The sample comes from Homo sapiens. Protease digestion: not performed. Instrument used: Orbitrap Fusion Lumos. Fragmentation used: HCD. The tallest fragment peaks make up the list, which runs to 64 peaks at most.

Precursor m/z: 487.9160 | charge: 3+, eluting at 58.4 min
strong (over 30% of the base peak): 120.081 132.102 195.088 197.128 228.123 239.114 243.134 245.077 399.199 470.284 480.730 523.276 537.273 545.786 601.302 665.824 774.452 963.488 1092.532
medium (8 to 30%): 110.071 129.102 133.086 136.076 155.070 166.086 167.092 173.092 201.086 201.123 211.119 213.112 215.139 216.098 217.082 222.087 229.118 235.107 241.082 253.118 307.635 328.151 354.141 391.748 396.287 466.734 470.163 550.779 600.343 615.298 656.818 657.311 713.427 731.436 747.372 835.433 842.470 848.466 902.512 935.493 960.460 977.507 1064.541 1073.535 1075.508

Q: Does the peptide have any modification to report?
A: No reportable modification.

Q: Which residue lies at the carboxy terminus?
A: Leucine or isoleucine (L/I).

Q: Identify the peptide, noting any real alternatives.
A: THDSSIRYLQEI - 0.99

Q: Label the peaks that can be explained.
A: b2 = 239.114; y1 = 132.102; y2-H2O = 243.134; b10^2 = 601.302; b9^2 = 537.273; b8^2 = 480.730; b11^2 = 665.824; b7^2 = 399.199; Imm-Y = 136.076; b9 = 1073.535; Imm-H = 110.071; b11-NH3^2 = 657.311; a2 = 211.119; b3 = 354.141; b8 = 960.460; b11-H2O^2 = 656.818

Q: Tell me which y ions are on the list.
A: y1.

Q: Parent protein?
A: Fibrinogen gamma chain (FGG, P02679), residues 128 to 139.